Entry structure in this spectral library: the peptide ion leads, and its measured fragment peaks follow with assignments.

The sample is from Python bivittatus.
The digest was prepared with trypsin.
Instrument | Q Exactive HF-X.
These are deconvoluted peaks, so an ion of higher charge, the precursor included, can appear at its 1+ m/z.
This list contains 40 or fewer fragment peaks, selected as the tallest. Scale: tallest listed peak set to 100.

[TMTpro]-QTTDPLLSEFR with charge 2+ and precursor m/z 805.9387
110.072 5
120.081 3 F immonium
136.076 2
158.092 2 y1-NH3
175.119 9 y1
211.144 2 int. PL
230.170 6
232.177 1
233.180 3
305.161 3 y2-NH3
305.214 6 tag ion
322.187 15 y2
323.225 6
388.289 2
405.278 2 a1
433.273 8 b1
451.320 6
534.321 2 b2
538.262 2 y4
750.395 32 b4
796.934 2 parent-H2O^2
843.474 3 y7-H2O
844.458 3 y7-NH3
847.447 5 b5
861.483 100 y7
960.533 5 b6
1073.617 2 b7
1077.558 2 y9
1178.605 5 y10
1289.687 2 b9
1378.699 2
1381.712 2
1432.712 3
1437.731 6
1449.733 28
1454.749 40
1480.738 3
1566.845 2
1593.850 2
1610.870 66 parent
Reliability: near certain, 99%

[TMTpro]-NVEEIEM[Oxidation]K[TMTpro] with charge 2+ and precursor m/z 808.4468
110.072 6
230.170 14
232.177 5
233.180 9
305.214 12 tag ion
323.225 15
376.288 4
388.288 4
404.283 6
419.258 13 b1
451.320 19 y1
490.332 4 a2
518.326 8 b2
534.357 9 y2-CH4SO
564.405 4
647.369 8 b3
663.400 9 y3-CH4SO
701.463 4
727.401 4 y3
861.500 5 a5
889.495 17 b5
905.527 4 y5-CH4SO
1018.538 16 b6
1034.570 5 y6-CH4SO
1101.575 4 b7-CH4SO
1126.622 12
1132.073 5
1235.685 11
1263.679 16
1373.734 6
1391.754 66
1396.770 16
1455.733 15
1458.744 4
1460.752 13
1465.851 5
1534.862 5
1551.890 100
1600.862 5
1615.886 46 parent
Reliability: near certain, 99%

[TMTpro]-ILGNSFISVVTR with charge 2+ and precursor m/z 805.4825
110.072 9
112.087 3 R-NH3 immonium
120.081 9 F immonium
136.076 3
175.119 13 y1
230.170 12
233.180 6
259.140 3 y2-NH3
305.214 14 tag ion
323.224 6
390.303 10 a1
418.298 25 b1
419.257 5
451.320 8
531.383 6 b2
532.341 3
561.336 3 y5
645.426 3
702.447 4 b4
789.478 4 b5
821.486 2 y7
908.512 3 y8
936.548 7 b6
1049.631 3 b7
1079.584 13 y10
1082.529 5
1118.654 3 b8-H2O
1136.661 4 b8
1192.667 26 y11
1305.752 3
1377.788 4
1380.796 4
1431.800 8
1436.815 12
1448.822 83
1453.837 71
1477.818 5
1481.830 5
1591.941 5
1609.957 100 parent
Reliability: near certain, 99%